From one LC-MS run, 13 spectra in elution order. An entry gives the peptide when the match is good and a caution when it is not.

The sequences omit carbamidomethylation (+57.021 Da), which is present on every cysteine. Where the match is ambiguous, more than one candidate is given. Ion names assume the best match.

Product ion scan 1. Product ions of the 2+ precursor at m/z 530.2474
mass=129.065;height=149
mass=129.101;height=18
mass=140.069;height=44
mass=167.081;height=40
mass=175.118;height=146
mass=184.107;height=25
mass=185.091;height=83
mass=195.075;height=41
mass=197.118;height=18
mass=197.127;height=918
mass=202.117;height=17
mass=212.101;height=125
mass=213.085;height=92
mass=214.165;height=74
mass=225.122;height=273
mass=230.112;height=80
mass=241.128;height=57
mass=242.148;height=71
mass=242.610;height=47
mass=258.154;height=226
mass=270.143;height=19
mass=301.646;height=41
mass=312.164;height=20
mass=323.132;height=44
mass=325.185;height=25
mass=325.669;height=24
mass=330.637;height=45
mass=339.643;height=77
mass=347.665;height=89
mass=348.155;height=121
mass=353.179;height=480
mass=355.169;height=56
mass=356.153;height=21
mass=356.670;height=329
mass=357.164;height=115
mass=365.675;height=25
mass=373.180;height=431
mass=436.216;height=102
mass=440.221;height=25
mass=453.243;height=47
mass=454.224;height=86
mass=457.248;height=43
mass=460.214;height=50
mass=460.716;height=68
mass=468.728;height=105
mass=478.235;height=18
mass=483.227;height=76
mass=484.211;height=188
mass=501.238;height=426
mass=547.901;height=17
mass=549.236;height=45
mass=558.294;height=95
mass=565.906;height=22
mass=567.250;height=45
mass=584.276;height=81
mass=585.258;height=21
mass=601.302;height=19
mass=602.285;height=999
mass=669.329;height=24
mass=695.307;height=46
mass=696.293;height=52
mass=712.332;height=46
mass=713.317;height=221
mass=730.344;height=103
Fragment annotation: -
Likeliest peptide: unknown

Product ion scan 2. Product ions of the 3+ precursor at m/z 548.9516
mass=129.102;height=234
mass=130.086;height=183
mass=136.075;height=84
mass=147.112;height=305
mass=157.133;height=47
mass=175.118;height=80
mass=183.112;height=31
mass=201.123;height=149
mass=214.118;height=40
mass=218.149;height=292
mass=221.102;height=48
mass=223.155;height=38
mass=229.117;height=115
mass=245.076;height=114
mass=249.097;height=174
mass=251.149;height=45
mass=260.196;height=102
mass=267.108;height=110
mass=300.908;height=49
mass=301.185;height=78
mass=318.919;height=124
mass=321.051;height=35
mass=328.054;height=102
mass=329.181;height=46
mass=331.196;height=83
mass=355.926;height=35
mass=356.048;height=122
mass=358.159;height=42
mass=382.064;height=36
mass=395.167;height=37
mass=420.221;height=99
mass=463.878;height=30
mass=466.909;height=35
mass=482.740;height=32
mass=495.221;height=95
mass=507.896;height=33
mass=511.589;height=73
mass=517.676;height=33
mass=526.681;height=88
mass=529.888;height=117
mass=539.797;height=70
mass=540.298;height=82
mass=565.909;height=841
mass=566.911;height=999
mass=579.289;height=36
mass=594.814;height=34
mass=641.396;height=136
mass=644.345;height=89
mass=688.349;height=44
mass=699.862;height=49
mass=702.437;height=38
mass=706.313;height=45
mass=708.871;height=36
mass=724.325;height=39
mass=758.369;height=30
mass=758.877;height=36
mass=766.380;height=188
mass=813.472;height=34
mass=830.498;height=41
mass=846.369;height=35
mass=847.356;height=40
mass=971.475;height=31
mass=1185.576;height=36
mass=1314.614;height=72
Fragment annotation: [(147.11, "y1"), (218.15, "y2"), (594.81, "y10(2+)"), (644.35, "y11(2+)"), (708.87, "y12(2+)"), (766.38, "y13(2+)"), (229.12, "b2"), (358.16, "b3"), (1185.58, "b10"), (129.10, "y1-H2O"), (130.09, "y1-NH3"), (329.18, "y3-H2O"), (699.86, "y12-H2O(2+)"), (201.12, "a2")]
Likeliest peptide: IDEVKEREDAIEAK
Probability correct: 0.98
Not ruled out: -
Precursor mass error: -2.2 ppm; Explained intensity: 27%
Likely also present: EHQSELIIK (2+), giving y2 260.20, b2 267.11, b3 395.17, y6 702.44, b6 724.33, y7 830.50

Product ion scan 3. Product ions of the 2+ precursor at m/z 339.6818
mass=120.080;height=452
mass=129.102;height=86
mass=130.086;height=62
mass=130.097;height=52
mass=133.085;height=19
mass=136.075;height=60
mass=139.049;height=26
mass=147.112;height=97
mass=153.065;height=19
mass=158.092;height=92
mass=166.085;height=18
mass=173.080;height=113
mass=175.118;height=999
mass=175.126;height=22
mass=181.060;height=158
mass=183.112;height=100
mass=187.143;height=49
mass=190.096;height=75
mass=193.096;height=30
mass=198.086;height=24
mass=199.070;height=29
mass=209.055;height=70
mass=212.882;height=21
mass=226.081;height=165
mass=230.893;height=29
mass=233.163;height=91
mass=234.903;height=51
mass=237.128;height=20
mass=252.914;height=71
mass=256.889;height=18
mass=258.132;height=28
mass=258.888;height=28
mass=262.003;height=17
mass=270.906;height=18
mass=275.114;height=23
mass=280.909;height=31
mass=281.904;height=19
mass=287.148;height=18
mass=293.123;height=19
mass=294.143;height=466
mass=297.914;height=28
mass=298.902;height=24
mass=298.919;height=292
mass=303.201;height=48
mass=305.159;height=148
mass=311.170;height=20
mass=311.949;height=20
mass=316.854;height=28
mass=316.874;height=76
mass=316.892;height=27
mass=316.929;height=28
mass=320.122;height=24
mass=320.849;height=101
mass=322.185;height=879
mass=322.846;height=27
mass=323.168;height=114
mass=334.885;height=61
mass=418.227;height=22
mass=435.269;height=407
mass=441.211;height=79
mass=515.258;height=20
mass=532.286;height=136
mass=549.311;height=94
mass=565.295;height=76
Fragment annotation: -
Likeliest peptide: none found

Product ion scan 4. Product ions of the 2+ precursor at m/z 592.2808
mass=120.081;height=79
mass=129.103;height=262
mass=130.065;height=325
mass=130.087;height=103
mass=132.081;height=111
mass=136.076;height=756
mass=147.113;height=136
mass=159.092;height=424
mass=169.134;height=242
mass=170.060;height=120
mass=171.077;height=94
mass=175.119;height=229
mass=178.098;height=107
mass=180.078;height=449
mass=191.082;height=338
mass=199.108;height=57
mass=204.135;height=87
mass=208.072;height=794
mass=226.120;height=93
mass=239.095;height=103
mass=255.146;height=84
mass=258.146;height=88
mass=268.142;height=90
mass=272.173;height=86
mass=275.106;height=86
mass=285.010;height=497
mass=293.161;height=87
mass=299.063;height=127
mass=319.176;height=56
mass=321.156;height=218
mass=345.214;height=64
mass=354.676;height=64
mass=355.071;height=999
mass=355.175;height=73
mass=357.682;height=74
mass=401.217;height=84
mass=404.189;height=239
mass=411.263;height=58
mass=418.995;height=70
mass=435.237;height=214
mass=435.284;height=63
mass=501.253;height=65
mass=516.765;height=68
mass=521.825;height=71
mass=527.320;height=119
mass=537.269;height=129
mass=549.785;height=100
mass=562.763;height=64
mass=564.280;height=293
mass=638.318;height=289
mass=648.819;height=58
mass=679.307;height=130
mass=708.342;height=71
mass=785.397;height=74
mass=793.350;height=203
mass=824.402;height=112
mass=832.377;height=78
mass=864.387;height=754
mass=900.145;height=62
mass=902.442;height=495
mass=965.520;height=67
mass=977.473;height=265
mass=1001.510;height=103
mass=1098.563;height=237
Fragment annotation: -
Likeliest peptide: not identified

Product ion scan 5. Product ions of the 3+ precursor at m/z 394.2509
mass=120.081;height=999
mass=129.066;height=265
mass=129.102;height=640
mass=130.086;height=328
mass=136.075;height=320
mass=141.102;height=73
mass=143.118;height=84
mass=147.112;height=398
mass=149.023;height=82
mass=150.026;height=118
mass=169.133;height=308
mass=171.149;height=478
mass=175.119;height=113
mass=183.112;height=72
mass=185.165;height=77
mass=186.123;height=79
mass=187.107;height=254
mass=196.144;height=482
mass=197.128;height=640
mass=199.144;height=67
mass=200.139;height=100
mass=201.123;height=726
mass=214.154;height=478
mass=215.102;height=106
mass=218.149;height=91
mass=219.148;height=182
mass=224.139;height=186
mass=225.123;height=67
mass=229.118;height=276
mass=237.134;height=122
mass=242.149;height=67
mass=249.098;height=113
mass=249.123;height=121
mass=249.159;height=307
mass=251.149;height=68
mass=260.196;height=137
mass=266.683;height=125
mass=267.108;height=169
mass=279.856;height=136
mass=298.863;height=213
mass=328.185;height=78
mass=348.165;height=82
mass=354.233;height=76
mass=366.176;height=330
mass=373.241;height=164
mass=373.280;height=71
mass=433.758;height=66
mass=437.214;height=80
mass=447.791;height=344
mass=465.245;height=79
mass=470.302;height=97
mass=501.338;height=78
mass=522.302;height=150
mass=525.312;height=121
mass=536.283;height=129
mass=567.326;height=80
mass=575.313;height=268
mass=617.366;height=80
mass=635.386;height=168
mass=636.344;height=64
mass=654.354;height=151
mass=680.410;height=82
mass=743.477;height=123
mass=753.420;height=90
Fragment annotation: -
Likeliest peptide: unknown

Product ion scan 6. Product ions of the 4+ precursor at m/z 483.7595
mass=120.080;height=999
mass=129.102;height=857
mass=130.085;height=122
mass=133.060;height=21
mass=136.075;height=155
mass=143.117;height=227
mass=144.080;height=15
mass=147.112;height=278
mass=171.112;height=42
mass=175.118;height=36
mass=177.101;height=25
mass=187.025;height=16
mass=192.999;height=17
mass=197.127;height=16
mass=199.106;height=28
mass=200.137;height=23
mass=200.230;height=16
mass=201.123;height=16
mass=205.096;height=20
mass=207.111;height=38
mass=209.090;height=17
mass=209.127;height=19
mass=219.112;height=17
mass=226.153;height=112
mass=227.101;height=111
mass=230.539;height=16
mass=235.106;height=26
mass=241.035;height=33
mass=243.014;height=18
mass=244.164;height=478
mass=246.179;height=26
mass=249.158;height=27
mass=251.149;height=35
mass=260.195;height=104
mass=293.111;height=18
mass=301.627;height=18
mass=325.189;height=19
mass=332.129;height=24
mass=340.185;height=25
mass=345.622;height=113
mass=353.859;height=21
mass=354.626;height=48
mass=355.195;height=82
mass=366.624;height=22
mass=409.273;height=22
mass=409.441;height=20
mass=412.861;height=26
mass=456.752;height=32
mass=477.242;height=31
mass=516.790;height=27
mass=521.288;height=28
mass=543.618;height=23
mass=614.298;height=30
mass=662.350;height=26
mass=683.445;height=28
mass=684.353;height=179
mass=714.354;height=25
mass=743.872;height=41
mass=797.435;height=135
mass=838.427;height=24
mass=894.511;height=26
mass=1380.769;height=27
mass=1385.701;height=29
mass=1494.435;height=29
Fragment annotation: -
Likeliest peptide: none found

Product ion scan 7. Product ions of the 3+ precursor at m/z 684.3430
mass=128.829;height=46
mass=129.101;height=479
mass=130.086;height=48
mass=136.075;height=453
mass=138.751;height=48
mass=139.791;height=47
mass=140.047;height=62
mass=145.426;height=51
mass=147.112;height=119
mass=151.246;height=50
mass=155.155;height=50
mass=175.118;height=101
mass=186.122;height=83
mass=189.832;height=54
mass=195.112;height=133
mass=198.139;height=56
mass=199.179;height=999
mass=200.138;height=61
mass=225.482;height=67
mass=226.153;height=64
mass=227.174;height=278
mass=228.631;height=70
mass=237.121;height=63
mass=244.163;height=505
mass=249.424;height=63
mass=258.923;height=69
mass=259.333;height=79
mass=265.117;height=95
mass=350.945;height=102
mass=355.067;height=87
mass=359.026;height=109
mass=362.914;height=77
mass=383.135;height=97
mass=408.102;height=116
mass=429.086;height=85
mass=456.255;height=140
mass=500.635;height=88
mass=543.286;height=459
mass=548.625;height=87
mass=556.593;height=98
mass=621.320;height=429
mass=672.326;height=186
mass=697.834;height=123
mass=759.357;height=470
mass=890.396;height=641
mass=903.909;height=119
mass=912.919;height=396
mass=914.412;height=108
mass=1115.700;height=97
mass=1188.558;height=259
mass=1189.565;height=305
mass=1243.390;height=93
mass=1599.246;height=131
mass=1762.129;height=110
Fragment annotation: [(175.12, "y1"), (456.26, "y4"), (228.63, "y4(2+)"), (543.29, "y5"), (672.33, "y6"), (759.36, "y7"), (890.40, "y8"), (1188.56, "y11"), (912.92, "y16(2+)"), (227.17, "b2"), (903.91, "y16-H2O(2+)"), (199.18, "a2"), (186.12, "internal KG"), (237.12, "internal YT-CO"), (265.12, "internal YT"), (136.08, "imm Y"), (1189.57, "y11+i")]
Likeliest peptide: LIYTDEKGQIMSESPSPR
Probability correct: 0.90
Not ruled out: -
Precursor mass error: +1.5 ppm; Explained intensity: 55%

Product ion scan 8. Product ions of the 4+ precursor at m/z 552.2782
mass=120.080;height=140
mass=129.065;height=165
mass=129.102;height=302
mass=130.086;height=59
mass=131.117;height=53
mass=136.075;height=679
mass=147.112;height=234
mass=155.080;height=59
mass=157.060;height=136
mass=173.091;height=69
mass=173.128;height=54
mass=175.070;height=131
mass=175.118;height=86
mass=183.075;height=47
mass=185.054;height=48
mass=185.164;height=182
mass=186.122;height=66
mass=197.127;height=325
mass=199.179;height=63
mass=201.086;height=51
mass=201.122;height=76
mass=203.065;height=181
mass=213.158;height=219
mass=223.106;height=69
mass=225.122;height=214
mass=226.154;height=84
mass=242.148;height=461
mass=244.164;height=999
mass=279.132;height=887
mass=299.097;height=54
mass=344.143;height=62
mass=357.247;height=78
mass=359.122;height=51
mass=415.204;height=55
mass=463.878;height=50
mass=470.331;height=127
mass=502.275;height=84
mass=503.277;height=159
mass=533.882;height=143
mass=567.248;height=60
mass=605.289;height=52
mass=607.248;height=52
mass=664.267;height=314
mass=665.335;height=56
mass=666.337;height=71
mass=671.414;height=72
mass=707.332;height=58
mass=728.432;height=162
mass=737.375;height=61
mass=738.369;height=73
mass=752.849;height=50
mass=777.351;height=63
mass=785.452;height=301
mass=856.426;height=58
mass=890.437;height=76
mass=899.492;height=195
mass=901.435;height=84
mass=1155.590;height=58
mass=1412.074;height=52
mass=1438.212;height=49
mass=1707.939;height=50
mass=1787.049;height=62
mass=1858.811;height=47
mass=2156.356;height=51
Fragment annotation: -
Likeliest peptide: unidentified

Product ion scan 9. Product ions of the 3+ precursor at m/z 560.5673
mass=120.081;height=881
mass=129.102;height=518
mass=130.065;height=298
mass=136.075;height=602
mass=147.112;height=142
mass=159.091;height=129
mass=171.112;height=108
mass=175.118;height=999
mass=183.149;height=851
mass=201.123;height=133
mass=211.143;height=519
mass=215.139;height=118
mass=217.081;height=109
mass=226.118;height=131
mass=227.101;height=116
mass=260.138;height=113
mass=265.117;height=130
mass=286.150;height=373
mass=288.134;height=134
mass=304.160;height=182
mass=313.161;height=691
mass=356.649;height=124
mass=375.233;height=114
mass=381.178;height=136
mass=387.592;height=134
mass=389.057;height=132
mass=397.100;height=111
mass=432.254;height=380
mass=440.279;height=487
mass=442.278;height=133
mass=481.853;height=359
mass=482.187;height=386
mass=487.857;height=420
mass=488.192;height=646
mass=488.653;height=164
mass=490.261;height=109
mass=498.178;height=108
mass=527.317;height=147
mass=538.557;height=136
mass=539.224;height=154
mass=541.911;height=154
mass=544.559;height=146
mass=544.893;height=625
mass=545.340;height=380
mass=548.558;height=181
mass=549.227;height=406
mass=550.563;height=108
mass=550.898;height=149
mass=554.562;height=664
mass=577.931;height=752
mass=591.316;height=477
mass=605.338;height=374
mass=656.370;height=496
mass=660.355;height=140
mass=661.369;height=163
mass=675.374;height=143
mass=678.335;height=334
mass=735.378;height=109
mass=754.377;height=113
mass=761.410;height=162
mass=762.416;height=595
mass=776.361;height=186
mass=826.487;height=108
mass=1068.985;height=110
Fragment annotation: -
Likeliest peptide: unidentified

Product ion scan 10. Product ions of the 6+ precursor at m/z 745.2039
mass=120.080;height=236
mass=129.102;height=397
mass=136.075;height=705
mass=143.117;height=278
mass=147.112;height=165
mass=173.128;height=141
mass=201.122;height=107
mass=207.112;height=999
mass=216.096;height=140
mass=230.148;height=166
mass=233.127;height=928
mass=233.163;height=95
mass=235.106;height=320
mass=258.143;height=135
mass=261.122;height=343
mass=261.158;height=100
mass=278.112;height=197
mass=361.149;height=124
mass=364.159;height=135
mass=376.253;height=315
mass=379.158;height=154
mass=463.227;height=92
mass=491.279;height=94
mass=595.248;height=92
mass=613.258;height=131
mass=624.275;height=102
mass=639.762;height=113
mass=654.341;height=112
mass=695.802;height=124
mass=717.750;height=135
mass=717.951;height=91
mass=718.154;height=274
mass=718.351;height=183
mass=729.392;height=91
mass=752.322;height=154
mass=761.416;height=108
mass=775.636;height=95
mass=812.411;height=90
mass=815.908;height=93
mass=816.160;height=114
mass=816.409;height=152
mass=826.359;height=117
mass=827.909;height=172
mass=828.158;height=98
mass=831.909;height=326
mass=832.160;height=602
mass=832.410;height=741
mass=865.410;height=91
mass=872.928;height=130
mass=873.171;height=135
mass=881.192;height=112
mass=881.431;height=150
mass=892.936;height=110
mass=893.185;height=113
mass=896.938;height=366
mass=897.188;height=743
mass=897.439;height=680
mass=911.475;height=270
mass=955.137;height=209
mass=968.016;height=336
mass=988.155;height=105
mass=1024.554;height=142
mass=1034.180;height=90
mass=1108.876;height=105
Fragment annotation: [(147.11, "y1"), (376.25, "y3"), (491.28, "y4"), (654.34, "y5"), (812.41, "y7"), (911.48, "y15(2+)"), (968.02, "y16(2+)"), (1024.55, "y17(2+)"), (1108.88, "y28(3+)"), (235.11, "b2"), (613.26, "b5"), (129.10, "y1-H2O"), (595.25, "b5-H2O"), (752.32, "b7-NH3"), (865.41, "b8-NH3"), (207.11, "a2"), (258.14, "internal TVG"), (361.15, "internal YNT-H2O"), (364.16, "internal PEH"), (379.16, "internal YNT"), (463.23, "internal PEHV"), (624.28, "internal PYPEH"), (120.08, "imm F"), (136.08, "imm Y")]
Likeliest peptide: SFYNTVGIPYPEHVGM[+15.9949]SEEQHLLWETNRLPLSAYDTKK
Probability correct: 0.90
Not ruled out: -
Precursor mass error: +2.4 ppm; Explained intensity: 38%

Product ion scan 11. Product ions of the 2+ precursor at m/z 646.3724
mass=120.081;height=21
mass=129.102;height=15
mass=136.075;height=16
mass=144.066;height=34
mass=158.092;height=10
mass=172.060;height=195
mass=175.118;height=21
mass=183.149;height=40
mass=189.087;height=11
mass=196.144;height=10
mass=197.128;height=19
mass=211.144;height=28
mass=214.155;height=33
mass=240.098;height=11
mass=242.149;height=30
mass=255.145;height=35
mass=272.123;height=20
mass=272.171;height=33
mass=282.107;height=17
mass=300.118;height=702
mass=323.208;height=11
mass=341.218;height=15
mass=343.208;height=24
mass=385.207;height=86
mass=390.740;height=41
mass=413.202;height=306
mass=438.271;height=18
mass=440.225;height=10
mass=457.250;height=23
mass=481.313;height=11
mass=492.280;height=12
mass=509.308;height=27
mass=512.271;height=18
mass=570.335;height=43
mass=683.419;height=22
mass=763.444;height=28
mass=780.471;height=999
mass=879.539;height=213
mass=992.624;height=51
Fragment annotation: -
Likeliest peptide: no reliable match

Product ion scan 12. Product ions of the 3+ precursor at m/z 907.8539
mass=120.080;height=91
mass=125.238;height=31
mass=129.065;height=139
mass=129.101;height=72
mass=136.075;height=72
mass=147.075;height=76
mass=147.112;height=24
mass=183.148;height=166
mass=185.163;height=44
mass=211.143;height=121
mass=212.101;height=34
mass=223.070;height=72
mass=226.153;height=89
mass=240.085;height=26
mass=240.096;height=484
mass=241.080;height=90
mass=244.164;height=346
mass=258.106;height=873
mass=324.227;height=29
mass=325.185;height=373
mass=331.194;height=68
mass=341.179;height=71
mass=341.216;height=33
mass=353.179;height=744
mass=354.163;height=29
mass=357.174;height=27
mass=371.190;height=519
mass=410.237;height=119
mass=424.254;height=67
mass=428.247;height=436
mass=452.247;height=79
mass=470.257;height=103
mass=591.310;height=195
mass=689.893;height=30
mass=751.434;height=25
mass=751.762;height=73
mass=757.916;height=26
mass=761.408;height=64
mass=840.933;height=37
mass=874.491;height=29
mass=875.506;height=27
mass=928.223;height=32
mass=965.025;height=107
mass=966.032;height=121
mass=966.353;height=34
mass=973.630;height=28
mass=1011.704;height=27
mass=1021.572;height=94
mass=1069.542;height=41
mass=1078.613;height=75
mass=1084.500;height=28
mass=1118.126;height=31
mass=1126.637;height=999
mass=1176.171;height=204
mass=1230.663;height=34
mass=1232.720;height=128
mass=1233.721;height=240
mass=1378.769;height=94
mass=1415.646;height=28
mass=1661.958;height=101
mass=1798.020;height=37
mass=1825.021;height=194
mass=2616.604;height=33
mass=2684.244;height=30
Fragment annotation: -
Likeliest peptide: none found

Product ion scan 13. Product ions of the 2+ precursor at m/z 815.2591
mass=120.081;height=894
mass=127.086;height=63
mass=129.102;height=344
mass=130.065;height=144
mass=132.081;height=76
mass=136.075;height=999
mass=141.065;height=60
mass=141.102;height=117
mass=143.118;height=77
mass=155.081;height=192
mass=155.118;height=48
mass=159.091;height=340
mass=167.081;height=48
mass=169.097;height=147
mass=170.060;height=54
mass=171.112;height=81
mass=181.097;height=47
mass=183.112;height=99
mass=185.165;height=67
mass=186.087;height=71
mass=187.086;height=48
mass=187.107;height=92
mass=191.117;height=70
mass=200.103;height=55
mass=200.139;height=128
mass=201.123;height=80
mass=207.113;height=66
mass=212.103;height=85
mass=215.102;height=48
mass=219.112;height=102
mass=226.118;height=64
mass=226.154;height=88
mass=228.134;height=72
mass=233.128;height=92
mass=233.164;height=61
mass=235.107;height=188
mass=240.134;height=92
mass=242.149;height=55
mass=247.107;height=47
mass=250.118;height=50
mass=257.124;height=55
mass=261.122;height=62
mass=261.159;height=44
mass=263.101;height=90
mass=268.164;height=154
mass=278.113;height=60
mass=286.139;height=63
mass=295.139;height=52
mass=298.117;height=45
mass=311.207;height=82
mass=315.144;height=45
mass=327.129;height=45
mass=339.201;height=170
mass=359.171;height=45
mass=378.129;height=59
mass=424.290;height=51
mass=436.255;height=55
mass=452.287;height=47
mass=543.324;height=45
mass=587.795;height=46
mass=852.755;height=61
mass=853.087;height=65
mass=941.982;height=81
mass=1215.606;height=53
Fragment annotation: -
Likeliest peptide: not identified

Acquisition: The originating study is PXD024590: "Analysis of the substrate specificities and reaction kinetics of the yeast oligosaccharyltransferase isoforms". The biological source of the sample is Saccharomyces cerevisiae. Sample details: strain: BY4742 derivative; material: purified oligosaccharyltransferase complex; genotype: OST3 complex only (ost6 deletion, OST3 overexpression, OST4-1D4 tag); extract: tryptic peptides, EndoH deglycosylated. The digesting enzyme was trypsin. Peptides were fragmented with HCD and the spectra were recorded on Q Exactive.